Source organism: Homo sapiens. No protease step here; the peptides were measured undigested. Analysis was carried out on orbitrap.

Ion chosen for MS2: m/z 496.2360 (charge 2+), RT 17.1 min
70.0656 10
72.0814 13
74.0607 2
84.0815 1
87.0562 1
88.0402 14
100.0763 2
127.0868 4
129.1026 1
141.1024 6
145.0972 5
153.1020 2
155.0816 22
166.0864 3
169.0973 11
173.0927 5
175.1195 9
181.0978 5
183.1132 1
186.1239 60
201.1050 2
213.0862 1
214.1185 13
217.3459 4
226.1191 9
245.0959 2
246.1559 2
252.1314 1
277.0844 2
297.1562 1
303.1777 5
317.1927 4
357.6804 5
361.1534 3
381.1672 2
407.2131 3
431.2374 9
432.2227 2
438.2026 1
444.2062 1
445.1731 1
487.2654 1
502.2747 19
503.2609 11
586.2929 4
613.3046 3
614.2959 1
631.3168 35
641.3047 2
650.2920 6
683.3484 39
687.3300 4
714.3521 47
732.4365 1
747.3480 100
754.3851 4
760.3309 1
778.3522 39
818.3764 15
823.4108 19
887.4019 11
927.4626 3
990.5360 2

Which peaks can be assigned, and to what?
{"a2": 186.1239, "y7-CH4SO": 714.3521, "y7": 778.3522, "y6": 631.3168, "y5": 502.2747, "immonium V": 72.0814, "b2": 214.1185, "y4": 431.2374, "y1": 175.1195, "y3": 317.1927, "y6-H2O": 613.3046, "b3": 361.1534, "y2": 246.1559, "y7-NH3^2+": 381.1672, "y6-NH3": 614.2959, "a1": 87.0562, "b3-CH4SO": 297.1562}

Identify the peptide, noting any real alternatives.
NVM(+15.99)EANAAR (99%)

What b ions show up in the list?
b2 and b3.

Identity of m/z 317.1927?
The peak at m/z 317.1927 comes from y3, that is, the last 3 residues (AAR), charge 1+.

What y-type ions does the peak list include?
y1, y2, y3, y4, y5, y6 and y7.

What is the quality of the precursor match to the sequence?
We calculate m/z 496.2349, so the error is +2.2 ppm.